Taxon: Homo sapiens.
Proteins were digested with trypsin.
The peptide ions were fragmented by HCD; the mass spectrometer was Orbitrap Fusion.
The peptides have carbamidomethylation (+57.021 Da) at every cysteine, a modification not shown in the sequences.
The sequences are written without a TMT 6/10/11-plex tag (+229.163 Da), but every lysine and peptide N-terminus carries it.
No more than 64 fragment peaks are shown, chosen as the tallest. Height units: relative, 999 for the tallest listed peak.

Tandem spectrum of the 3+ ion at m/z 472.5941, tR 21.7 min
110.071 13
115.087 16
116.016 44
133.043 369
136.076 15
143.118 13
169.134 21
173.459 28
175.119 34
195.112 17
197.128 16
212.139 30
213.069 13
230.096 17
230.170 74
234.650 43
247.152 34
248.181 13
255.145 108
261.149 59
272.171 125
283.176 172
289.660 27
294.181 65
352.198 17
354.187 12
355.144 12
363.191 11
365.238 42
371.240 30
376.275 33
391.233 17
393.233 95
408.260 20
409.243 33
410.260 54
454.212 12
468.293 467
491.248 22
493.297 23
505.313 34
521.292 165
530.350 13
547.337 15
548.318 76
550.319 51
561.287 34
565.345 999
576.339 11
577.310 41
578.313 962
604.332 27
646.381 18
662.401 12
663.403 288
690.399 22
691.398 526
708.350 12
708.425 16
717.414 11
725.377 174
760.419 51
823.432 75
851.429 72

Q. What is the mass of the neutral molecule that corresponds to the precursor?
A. It is 1414.760 Da, since (m/z − 1.00728) × 3 gives that value.

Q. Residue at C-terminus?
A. Arginine, written R.

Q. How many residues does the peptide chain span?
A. It contains 10 residues.

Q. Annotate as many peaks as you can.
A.
m/z 175.119: y1
m/z 272.171: y2
m/z 371.240: y3
m/z 468.293: y4
m/z 234.650: y4²⁺
m/z 565.345: y5
m/z 283.176: y5²⁺
m/z 725.377: y6
m/z 363.191: y6²⁺
m/z 393.233: b1
m/z 521.292: b2
m/z 578.313: b3
m/z 691.398: b4
m/z 851.429: b5
m/z 255.145: y2-NH3
m/z 548.318: y5-NH3
m/z 708.350: y6-NH3
m/z 561.287: b3-NH3
m/z 365.238: a1
m/z 493.297: a2
m/z 550.319: a3
m/z 663.403: a4
m/z 823.432: a5
m/z 169.134: int(PV-CO)
m/z 195.112: int(PP)
m/z 197.128: int(PV)
m/z 294.181: int(PPV)
m/z 355.144: int(CPP)
m/z 391.233: int(PPVP)
m/z 454.212: int(CPPV)
m/z 133.043: imm C(cam)
m/z 136.076: imm Y
m/z 230.170: intact tag

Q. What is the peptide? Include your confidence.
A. YQGLCPPVPR
Reliability: 0.99

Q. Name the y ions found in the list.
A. y1, y2, y3, y4, y5 and y6.